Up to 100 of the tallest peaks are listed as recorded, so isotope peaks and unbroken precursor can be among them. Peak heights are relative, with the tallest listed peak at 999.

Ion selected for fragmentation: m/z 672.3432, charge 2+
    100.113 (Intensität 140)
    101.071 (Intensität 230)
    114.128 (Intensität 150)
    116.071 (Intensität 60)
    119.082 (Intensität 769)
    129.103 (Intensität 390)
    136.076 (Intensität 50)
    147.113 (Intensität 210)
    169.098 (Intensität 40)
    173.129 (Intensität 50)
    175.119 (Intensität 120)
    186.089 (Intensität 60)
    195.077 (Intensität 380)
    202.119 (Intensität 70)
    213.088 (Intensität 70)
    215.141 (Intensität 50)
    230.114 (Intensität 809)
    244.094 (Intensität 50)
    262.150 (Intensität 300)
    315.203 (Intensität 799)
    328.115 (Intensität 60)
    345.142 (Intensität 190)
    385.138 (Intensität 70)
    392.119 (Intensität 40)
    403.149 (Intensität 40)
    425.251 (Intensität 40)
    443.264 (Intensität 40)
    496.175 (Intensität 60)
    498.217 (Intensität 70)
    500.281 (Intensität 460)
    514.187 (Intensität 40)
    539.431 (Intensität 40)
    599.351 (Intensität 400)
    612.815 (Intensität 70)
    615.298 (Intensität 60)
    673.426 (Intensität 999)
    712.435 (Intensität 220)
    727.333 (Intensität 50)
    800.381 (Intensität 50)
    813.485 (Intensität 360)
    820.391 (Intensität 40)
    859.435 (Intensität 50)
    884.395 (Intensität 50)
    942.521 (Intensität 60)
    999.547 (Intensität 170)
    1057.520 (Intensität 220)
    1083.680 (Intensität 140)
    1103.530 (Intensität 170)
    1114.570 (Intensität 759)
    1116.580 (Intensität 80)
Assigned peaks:
- y1 +K, 147.11
- y3 +PA, 315.20
- y4 +Q, 443.26
- y5 +G, 500.28
- y6 +V, 599.35
- y7 +L, 712.44
- y8 +T, 813.49
- y9 +E, 942.52
- y10 +G, 999.55
- y11 +D, 1114.57
- b2 +TQ, 230.11
- b3 +D, 345.14
- y1-H2O, 129.10
- y4-H2O, 425.25
- y12-H2O²⁺, 612.82
- b2-NH3, 213.09
- b3-NH3, 328.12
- b4-NH3, 385.14
- b7-H2O, 727.33
- b9-NH3, 884.40
- a2, 202.12
- int. PA, 169.10
- int. GQ, 186.09
- int. TL, 215.14
- int. QD, 244.09
- int. DGET, 403.15
- immonium Q, 101.07
First choice: TQDGETLVGQPAK, 99%
Chemical formula: C56H94N16O22 | Precursor mass error: -0.8 ppm | Bonds covered: 10 of 12

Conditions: Protein digestion was performed with trypsin. Recorded on Q Exactive.